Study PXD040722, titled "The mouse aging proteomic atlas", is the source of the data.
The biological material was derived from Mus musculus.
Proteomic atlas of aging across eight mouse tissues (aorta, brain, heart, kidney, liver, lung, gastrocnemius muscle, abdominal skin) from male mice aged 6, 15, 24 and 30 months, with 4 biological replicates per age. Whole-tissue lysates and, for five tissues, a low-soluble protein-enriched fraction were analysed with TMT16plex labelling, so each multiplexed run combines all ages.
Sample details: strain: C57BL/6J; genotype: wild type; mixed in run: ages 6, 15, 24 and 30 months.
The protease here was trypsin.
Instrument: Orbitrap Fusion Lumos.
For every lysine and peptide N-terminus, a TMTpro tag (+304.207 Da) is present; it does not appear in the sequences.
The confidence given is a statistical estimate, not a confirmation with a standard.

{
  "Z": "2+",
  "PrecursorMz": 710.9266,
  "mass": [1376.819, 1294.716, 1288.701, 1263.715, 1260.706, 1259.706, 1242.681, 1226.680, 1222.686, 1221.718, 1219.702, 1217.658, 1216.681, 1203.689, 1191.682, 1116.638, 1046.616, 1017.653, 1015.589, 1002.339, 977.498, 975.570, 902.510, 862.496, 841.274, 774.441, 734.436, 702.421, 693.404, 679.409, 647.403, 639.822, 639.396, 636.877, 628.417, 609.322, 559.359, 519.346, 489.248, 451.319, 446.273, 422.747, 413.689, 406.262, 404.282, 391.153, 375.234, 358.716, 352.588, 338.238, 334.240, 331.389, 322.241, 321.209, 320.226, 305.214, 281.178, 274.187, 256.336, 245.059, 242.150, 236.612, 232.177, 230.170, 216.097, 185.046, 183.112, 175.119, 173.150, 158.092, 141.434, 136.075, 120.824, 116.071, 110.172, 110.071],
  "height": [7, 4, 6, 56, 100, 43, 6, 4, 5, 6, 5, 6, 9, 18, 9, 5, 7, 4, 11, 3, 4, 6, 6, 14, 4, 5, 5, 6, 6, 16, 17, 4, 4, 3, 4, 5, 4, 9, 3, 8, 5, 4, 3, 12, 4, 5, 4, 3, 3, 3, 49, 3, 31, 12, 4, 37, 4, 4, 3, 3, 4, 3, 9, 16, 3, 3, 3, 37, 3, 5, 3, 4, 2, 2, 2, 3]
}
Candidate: TLQSQLATVR, 99%
Formula: C55[13C]7H110N16[15N]2O19
Share of listed intensity explained: 26%
Backbone bonds with an ion: 9 of 9
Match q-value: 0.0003
Species: Mus musculus
Residues the ladder does not order: none
Annotation: 158.092 (y1-NH3), 175.119 (y1), 274.187 (y2), 305.214 (intact tag), 375.234 (y3), 406.262 (b1), 446.273 (y4), 519.346 (b2), 559.359 (y5), 647.403 (b3), 702.421 (parent-NH3(2+)), 734.436 (b4), 774.441 (y7), 862.496 (b5), 902.510 (y8), 975.570 (b6), 1015.589 (y9), 1046.616 (b7)